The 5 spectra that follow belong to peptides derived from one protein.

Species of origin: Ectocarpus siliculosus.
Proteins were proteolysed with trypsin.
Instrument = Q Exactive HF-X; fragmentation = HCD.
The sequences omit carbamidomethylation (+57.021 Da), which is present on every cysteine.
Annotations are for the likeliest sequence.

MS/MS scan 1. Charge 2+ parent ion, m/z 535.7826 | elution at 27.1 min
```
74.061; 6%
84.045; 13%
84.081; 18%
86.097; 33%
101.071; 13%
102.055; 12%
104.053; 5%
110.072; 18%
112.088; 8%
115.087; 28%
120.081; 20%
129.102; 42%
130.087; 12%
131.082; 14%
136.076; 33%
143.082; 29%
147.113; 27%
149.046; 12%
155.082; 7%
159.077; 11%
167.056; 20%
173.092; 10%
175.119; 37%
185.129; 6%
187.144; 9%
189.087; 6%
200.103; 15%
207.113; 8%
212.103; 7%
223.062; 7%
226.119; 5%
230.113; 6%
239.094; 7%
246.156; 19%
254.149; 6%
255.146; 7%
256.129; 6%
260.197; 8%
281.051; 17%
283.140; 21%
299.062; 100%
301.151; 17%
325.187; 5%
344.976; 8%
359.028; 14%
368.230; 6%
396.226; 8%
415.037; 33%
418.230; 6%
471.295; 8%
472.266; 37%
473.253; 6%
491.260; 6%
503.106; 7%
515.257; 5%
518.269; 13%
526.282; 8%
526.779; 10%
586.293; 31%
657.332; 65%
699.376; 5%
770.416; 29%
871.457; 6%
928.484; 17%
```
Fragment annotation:
| m/z | ion |
|---|---|
| 175.119 | y1 |
| 246.156 | y2 |
| 586.293 | y5 |
| 657.332 | y6 |
| 770.416 | y7 |
| 871.457 | y8 |
| 928.484 | y9 |
| 143.082 | b2 |
| 200.103 | b3 |
| 301.151 | b4 |
| 491.260 | y10-H2O++ |
| 283.140 | b4-H2O |
| 396.226 | b5-H2O |
| 115.087 | a2 |
| 526.779 | prec-H2O++ |
| 212.103 | internal-AGT-H2O |
| 230.113 | internal-AGT |
| 74.061 | immonium T |
| 84.045 | immonium E-H2O |
| 86.097 | immonium L/I |
| 102.055 | immonium E |
| 112.088 | immonium R-NH3 |
First choice: AAGTIANPEAR [confident, 99%]

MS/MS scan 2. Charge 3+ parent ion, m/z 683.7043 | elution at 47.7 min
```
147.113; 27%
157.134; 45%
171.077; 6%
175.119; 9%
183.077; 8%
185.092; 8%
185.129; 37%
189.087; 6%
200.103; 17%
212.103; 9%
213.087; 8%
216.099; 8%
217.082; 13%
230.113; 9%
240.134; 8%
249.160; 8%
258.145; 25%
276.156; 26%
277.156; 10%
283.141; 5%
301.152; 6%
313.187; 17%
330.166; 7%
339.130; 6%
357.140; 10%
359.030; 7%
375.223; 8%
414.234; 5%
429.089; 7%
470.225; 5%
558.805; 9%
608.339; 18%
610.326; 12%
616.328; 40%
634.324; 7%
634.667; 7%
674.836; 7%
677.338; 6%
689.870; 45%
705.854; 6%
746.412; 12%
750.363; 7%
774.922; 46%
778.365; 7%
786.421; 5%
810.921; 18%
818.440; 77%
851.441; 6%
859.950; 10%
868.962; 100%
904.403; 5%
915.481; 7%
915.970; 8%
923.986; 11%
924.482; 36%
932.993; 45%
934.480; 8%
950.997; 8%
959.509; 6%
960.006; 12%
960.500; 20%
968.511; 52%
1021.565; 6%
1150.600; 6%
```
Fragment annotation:
| m/z | ion |
|---|---|
| 147.113 | y1 |
| 276.156 | y2 |
| 375.223 | y3 |
| 750.363 | y7 |
| 960.500 | y9 |
| 558.805 | y10++ |
| 608.339 | y11++ |
| 689.870 | y12++ |
| 746.412 | y13++ |
| 774.922 | y14++ |
| 818.440 | y15++ |
| 868.962 | y16++ |
| 932.993 | y17++ |
| 968.511 | y18++ |
| 185.129 | b2 |
| 313.187 | b3 |
| 414.234 | b4 |
| 258.145 | y2-H2O |
| 859.950 | y16-H2O++ |
| 923.986 | y17-H2O++ |
| 924.482 | y17-NH3++ |
| 959.509 | y18-H2O++ |
| 960.006 | y18-NH3++ |
| 157.134 | a2 |
| 171.077 | internal-TS-H2O |
| 189.087 | internal-TS |
| 200.103 | internal-AQ |
| 212.103 | internal-QT-H2O |
| 230.113 | internal-QT |
| 249.160 | internal-LY-CO |
| 277.156 | internal-LY |
| 283.141 | internal-AQT-H2O |
| 301.152 | internal-AQT |
First choice: IAQTSGLYVRPLSSSNVEK [confident, 99%]

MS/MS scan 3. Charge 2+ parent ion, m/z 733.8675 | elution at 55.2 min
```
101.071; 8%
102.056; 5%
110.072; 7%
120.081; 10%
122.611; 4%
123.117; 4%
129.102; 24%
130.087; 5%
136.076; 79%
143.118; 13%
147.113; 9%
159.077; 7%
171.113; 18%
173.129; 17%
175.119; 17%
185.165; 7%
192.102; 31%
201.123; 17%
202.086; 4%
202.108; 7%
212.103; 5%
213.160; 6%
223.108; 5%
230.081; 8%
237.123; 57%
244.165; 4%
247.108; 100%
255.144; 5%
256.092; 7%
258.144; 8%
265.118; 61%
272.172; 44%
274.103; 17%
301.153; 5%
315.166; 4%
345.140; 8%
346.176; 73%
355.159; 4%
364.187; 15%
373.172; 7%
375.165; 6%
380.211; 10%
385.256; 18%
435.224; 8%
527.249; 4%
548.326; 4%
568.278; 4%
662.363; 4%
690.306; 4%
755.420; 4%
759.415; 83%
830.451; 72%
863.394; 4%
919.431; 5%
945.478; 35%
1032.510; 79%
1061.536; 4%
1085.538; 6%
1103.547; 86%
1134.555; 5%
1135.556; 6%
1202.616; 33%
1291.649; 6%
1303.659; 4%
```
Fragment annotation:
| m/z | ion |
|---|---|
| 175.119 | y1 |
| 272.172 | y2 |
| 385.256 | y3 |
| 662.363 | y5 |
| 759.415 | y6 |
| 380.211 | y6++ |
| 830.451 | y7 |
| 945.478 | y8 |
| 1032.510 | y9 |
| 1103.547 | y10 |
| 1202.616 | y11 |
| 1303.659 | y12 |
| 265.118 | b2 |
| 364.187 | b3 |
| 435.224 | b4 |
| 255.144 | y2-NH3 |
| 1085.538 | y10-H2O |
| 247.108 | b2-H2O |
| 346.176 | b3-H2O |
| 690.306 | b7-H2O |
| 237.123 | a2 |
| 143.118 | internal-VA-CO |
| 159.077 | internal-AS |
| 171.113 | internal-VA |
| 173.129 | internal-TV-CO |
| 201.123 | internal-TV |
| 212.103 | internal-PN |
| 256.092 | internal-ASD-H2O |
| 258.144 | internal-VAS |
| 274.103 | internal-ASD |
| 345.140 | internal-ASDA |
| 373.172 | internal-VASD |
| 375.165 | internal-PNY |
| 136.076 | immonium Y |
First choice: YTVASDAPNYLPR [confident, 99%]

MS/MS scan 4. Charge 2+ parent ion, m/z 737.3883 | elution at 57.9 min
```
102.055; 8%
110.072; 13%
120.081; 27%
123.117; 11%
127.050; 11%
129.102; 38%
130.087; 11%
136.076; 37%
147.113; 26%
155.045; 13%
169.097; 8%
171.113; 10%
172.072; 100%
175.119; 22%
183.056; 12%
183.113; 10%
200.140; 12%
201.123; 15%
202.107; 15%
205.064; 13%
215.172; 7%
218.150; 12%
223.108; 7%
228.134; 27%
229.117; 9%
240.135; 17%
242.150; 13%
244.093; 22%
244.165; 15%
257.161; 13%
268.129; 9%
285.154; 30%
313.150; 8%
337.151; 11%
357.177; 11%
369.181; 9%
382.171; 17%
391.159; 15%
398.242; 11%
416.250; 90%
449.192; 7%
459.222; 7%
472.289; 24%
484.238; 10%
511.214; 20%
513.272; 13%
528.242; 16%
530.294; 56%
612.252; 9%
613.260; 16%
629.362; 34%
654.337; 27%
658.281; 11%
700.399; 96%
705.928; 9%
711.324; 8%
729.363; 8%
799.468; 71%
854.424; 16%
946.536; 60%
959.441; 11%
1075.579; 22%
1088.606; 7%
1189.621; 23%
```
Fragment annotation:
| m/z | ion |
|---|---|
| 147.113 | y1 |
| 218.150 | y2 |
| 416.250 | y4 |
| 530.294 | y5 |
| 629.362 | y6 |
| 700.399 | y7 |
| 799.468 | y8 |
| 946.536 | y9 |
| 1075.579 | y10 |
| 1189.621 | y11 |
| 172.072 | b2 |
| 285.154 | b3 |
| 528.242 | b5 |
| 129.102 | y1-H2O |
| 130.087 | y1-NH3 |
| 200.140 | y2-H2O |
| 201.123 | y2-NH3 |
| 398.242 | y4-H2O |
| 513.272 | y5-NH3 |
| 155.045 | b2-NH3 |
| 268.129 | b3-NH3 |
| 382.171 | b4-NH3 |
| 511.214 | b5-NH3 |
| 658.281 | b6-NH3 |
| 257.161 | a3 |
| 171.113 | internal-VA |
| 228.134 | internal-NL |
| 244.093 | internal-NE |
| 313.150 | internal-NPT |
| 357.177 | internal-LNE |
| 391.159 | internal-NEF |
| 102.055 | immonium E |
| 120.081 | immonium F |
First choice: GNLNEFVAVNPTAK [confident, 99%]

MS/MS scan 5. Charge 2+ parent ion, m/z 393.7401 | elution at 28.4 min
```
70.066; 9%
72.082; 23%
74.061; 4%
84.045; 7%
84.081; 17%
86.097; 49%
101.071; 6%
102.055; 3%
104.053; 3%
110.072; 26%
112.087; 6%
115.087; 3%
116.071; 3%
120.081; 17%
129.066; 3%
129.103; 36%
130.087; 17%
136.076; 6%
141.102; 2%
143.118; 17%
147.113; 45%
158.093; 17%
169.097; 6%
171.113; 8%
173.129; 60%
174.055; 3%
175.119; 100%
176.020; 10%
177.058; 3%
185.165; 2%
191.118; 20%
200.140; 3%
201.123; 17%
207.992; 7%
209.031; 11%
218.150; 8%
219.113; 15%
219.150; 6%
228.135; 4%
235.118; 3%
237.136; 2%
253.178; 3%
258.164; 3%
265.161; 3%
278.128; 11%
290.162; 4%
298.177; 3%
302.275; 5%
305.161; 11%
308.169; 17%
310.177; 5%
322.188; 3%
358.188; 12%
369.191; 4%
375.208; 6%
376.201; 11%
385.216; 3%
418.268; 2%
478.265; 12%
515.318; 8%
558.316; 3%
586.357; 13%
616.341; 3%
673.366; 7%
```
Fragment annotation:
| m/z | ion |
|---|---|
| 147.113 | y1 |
| 218.150 | y2 |
| 418.268 | y4 |
| 515.318 | y5 |
| 258.164 | y5++ |
| 586.357 | y6 |
| 201.123 | b2 |
| 129.103 | y1-H2O |
| 130.087 | y1-NH3 |
| 200.140 | y2-H2O |
| 74.061 | a1 |
| 173.129 | a2 |
| 298.177 | internal-PSL |
| 70.066 | immonium P |
| 72.082 | immonium V |
| 84.081 | immonium K-NH3 |
| 86.097 | immonium L/I |
First choice: TVAPSLAK [confident, 99%]

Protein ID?
Elongation factor 3 (Esi_0003_0273, D7FW62).

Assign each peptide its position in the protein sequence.
AAGTIANPEAR (293-303), TVAPSLAK (339-346), GNLNEFVAVNPTAK (621-634), YTVASDAPNYLPR (827-839), IAQTSGLYVRPLSSSNVEK (858-876).

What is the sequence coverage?
65 of 1048 residues (6%).